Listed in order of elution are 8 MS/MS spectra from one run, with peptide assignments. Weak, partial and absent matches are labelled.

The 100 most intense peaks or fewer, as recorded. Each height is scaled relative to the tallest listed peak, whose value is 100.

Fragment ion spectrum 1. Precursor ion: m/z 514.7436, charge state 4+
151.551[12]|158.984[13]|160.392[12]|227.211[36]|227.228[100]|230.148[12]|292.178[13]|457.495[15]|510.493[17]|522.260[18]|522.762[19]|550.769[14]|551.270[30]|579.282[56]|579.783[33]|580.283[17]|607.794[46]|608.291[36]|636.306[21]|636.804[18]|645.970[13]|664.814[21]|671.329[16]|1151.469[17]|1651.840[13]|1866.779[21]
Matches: unassigned

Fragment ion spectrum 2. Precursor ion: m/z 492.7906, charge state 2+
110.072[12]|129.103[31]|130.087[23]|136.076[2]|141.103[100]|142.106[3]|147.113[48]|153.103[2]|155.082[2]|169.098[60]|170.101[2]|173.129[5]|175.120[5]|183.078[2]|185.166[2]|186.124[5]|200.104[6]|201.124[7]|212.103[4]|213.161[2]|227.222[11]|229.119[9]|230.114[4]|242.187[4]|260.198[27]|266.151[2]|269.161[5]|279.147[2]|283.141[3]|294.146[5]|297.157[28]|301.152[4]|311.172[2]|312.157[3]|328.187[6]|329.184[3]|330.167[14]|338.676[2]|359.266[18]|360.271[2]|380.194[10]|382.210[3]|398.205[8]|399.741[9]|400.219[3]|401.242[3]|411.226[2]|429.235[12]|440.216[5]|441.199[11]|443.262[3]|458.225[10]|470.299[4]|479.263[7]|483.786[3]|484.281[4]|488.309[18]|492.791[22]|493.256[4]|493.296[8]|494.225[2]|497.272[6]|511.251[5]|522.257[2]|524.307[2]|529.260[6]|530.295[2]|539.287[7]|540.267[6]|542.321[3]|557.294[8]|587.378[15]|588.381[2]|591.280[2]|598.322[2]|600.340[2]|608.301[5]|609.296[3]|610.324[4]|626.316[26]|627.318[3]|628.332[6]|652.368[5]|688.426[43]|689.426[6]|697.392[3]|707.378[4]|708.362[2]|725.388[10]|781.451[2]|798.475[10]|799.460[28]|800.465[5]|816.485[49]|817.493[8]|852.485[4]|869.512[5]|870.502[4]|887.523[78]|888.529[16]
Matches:
#1 PVSVNEVLK (prob. 65%)
#2 (-17.03)-QKKEEVLK (prob. 10%)
#3 other (prob. 25%)
Another sequence also explains some of the peaks.
Annotated peaks, taking the likeliest candidate:
147.113: y1
260.198: y2
359.266: y3
488.309: y4
887.523: y8
497.272: b5
626.316: b6
725.388: b7
129.103: y1-H2O
130.087: y1-NH3
242.187: y2-H2O
470.299: y4-H2O
869.512: y8-H2O
870.502: y8-NH3
266.151: b3-H2O
479.263: b5-H2O
608.301: b6-H2O
707.378: b7-H2O
708.362: b7-NH3
598.322: a6
697.392: a7
483.786: precursor-H2O++
484.281: precursor-NH3++
492.791: precursor++
283.141: SVN-H2O internal
301.152: SVN internal
400.219: VSVN internal
360.271: y3 13C
493.296: precursor++ 13C
627.318: b6 13C
888.529: y8 13C

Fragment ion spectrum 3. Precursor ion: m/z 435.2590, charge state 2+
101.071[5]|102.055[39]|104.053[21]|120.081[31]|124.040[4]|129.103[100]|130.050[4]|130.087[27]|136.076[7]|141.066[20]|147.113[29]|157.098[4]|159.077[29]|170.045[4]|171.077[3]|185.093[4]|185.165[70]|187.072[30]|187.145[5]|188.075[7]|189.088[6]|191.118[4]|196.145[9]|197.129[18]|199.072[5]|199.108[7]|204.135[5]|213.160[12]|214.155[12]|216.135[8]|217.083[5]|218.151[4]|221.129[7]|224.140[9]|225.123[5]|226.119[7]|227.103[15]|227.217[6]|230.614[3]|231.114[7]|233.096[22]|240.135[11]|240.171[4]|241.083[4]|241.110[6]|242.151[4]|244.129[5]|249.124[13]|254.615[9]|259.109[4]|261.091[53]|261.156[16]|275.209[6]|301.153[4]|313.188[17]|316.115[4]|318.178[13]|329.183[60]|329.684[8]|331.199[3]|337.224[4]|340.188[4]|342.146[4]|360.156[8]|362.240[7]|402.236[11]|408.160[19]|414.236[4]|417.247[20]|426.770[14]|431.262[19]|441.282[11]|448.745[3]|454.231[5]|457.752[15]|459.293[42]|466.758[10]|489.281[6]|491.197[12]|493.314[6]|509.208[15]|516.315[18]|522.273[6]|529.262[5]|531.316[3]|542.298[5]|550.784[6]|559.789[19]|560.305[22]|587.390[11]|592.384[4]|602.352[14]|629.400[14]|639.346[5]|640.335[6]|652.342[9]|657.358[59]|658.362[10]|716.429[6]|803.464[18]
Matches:
#1 VIPELNGK (prob. 95%)
Mods: none; Formula: C39H68N10O12; Precursor mass error: +1.9 ppm; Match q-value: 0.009
Annotated peaks:
147.113: y1
204.135: y2
318.178: y3
431.262: y4
216.135: y4++
560.305: y5
657.358: y6
329.183: y6++
213.160: b2
129.103: y1-H2O
130.087: y1-NH3
301.153: y3-NH3
414.236: y4-NH3
542.298: y5-H2O
639.346: y6-H2O
640.335: y6-NH3
185.165: a2
340.188: IPE internal
454.231: PELN internal
102.055: E immonium
329.684: y6++ 13C
658.362: y6 13C
Likely co-fragmented peptide: MEFTLGEESEKPSKK/4 at m/z 435.72, with b2 261.091, y2 275.209, y3 362.240, b3 408.160, y4 459.293, b4 509.208, y5 587.390, y6 716.429, y7 803.464

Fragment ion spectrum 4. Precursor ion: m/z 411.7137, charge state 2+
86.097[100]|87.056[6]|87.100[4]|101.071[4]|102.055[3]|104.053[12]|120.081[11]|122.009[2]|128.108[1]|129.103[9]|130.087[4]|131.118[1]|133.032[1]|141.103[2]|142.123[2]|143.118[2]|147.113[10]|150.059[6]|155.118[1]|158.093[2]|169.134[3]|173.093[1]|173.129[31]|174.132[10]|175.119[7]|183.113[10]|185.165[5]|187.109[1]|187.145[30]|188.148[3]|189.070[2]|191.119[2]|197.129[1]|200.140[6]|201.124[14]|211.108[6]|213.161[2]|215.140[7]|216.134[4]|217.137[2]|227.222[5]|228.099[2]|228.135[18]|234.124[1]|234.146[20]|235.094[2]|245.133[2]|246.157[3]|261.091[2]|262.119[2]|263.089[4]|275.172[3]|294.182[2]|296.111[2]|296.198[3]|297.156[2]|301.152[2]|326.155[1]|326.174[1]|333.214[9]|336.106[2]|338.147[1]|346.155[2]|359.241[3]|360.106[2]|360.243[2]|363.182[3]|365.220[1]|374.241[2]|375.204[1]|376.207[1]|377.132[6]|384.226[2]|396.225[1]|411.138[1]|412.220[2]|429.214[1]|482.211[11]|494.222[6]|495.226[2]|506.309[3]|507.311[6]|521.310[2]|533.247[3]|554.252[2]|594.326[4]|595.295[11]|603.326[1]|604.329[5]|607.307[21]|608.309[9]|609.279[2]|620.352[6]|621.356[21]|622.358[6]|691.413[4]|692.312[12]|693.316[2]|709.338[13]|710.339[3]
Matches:
#1 LNLC[+45.9877]VSK (prob. 90%)
Source protein: Heterogeneous nuclear ribonucleoprotein L2 (hnrnpl2, A8KC22); Position in protein: 379-385
Annotated peaks:
147.113: y1
234.146: y2
333.214: y3
482.211: y4
595.295: y5
709.338: y6
228.135: b2
129.103: y1-H2O
130.087: y1-NH3
216.134: y2-H2O
692.312: y6-NH3
211.108: b2-NH3
200.140: a2
336.106: C[+45.9877]VS internal
377.132: NLC[+45.9877] internal
86.097: L/I immonium
87.056: N immonium
87.100: L/I immonium 13C
693.316: y6-NH3 13C
710.339: y6 13C

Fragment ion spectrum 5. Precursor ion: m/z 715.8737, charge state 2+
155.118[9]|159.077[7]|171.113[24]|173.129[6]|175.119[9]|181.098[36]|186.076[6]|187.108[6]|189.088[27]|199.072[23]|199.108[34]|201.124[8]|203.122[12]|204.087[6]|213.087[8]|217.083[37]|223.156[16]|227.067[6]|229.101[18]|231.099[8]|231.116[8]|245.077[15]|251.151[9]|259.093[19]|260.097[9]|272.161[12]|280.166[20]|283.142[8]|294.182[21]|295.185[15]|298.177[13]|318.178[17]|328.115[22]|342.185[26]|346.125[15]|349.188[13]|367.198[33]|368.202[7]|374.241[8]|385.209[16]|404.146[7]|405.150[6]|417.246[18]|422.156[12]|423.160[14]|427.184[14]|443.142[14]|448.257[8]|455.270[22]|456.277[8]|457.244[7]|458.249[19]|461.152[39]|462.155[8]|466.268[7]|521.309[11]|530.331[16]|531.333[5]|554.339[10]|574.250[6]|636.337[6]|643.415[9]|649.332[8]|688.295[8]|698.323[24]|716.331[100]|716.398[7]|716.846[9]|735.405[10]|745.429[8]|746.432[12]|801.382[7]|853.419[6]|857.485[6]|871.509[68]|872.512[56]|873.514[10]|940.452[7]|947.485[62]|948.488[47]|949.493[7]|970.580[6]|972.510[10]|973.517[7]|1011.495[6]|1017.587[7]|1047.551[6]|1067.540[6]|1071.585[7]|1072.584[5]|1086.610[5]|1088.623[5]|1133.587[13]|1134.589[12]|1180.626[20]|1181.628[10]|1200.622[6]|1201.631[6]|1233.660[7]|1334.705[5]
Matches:
#1 VMEVDGDVANILR (prob. 55%)
#2 other (prob. 45%)
Annotated peaks:
175.119: y1
857.485: y8
972.510: y9
1071.585: y10
1200.622: y11
231.116: b2
574.250: b5
203.122: a2
973.517: y9 13C
1072.584: y10 13C
1201.631: y11 13C
Likely co-fragmented peptide: DTEDVPMILVGNK/2 at m/z 715.86, with b2 217.083, y3 318.178, b3 346.125, y4 417.246, b4 461.152, y5 530.331, y6 643.415, y8 871.509, y9 970.580

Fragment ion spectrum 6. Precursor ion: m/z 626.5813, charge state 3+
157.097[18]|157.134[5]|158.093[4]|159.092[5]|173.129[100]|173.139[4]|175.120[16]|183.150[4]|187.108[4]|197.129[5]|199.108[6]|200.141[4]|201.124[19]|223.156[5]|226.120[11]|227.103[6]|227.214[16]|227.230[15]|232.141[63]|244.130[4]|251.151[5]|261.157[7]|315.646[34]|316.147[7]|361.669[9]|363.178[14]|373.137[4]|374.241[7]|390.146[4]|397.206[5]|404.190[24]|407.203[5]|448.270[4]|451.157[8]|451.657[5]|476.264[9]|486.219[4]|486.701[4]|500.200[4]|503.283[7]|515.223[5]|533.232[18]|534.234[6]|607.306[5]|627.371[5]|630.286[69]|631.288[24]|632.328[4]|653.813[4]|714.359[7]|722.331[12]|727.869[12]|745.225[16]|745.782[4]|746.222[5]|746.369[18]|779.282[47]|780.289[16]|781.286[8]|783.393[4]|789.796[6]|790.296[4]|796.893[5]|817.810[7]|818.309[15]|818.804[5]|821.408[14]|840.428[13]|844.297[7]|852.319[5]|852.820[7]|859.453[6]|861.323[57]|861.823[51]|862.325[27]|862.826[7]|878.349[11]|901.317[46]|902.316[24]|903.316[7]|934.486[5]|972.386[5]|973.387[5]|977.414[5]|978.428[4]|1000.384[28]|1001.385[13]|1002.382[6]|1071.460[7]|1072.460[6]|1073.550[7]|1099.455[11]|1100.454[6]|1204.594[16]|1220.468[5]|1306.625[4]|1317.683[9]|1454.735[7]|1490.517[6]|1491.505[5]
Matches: no peptide assigned
Seems to contain ions of: TVPQHIMDVINEELNK/3 at m/z 627.33, with b2 201.124, y2 261.157, y3 374.241, y4 503.283, y5 632.328, y6 746.369, y7 859.453, y9 1073.550, y10 1204.594, y12 1454.735

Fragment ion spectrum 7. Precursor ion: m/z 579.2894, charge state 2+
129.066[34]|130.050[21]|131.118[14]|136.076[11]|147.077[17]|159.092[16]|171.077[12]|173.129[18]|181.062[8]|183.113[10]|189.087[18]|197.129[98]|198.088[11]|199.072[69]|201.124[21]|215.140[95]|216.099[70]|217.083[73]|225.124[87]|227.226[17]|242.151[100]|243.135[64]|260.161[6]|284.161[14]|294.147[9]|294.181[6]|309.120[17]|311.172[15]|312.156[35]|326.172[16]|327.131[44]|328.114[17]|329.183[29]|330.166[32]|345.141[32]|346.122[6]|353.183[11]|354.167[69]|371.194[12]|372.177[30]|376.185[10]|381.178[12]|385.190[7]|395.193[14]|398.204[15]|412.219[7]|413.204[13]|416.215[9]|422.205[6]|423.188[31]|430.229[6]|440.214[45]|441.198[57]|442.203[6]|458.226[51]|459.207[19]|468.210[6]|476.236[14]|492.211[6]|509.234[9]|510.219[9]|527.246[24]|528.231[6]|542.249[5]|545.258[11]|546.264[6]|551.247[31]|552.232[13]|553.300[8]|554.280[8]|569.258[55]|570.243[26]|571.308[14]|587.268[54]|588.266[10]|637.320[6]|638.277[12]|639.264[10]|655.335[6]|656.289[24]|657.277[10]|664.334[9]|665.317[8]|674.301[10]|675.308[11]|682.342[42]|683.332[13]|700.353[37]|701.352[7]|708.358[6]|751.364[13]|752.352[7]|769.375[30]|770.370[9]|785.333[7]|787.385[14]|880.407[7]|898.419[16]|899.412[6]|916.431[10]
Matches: unidentified

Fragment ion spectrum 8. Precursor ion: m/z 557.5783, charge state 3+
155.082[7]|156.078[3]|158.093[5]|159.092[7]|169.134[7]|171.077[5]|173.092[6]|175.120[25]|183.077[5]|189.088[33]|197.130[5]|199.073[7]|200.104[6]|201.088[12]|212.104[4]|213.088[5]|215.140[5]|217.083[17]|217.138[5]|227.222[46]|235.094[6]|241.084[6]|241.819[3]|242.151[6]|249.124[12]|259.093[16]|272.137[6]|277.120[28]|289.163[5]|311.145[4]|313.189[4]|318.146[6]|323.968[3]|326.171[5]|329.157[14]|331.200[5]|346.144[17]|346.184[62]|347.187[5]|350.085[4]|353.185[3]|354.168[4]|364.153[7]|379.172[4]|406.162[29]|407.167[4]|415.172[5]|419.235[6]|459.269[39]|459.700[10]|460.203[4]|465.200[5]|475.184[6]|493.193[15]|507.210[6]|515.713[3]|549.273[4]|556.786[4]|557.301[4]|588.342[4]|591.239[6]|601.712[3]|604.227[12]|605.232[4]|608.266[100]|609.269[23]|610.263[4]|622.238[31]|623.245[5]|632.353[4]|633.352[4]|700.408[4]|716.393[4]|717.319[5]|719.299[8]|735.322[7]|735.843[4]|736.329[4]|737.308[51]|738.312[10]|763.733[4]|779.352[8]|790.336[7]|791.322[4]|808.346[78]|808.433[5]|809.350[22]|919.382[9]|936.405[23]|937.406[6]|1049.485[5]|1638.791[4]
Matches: not identified

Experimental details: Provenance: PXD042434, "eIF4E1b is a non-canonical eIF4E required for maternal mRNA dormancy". Sample species: Danio rerio. The study asks how the germline-specific cap-binding protein eIF4E1b stores and represses maternal mRNAs in zebrafish. Interaction partners were identified by anti-GFP immunoprecipitation with mass spectrometry from oocytes and embryos expressing GFP-tagged eIF4E1b or eIF4E1c, with wild-type lysates as bead controls. TMT proteomics of embryo stages and proteomics of mutant gonads were also performed. The peptides result from digestion with trypsin. Ion dissociation was performed by HCD.